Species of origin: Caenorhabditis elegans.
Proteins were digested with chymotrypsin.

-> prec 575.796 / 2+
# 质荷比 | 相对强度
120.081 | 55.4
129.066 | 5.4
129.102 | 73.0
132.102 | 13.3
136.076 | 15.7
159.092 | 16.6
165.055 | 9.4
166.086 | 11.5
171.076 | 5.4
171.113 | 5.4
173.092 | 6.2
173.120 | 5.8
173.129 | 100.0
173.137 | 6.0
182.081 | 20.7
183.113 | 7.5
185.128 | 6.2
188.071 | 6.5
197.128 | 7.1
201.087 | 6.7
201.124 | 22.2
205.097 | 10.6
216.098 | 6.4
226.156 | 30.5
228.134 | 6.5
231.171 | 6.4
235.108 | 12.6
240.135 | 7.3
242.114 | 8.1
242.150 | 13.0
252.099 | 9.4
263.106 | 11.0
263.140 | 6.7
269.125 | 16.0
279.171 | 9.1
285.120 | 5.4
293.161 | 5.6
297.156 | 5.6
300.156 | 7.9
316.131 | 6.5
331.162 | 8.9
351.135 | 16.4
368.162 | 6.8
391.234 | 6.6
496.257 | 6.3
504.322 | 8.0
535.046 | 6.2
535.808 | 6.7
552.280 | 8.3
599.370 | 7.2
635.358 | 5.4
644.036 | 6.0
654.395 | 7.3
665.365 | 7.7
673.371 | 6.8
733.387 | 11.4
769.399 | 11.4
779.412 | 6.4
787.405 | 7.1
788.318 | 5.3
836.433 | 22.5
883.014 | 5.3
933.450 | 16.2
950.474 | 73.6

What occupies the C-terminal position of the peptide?
Tyrosine, i.e. Y.

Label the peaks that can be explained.
182.081 y1+ | 552.280 y4+ | 665.365 y5+ | 779.412 y6+ | 836.433 y7+ | 950.474 y8+ | 201.124 b2+ | 933.450 y8-NH3+ | 183.113 b2-H2O+ | 297.156 b3-H2O+ | 173.129 a2+ | 136.076 immonium Y

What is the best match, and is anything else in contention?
{"SINGNIRVDY": "high, 99%"}

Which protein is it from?
Galectin (lec-12, Q5ZR27), residues 156 to 165.

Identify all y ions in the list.
y1, y4, y5, y6, y7 and y8.

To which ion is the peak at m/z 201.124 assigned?
m/z 201.124 = b2+; the first 2 residues (SI), charge 1+.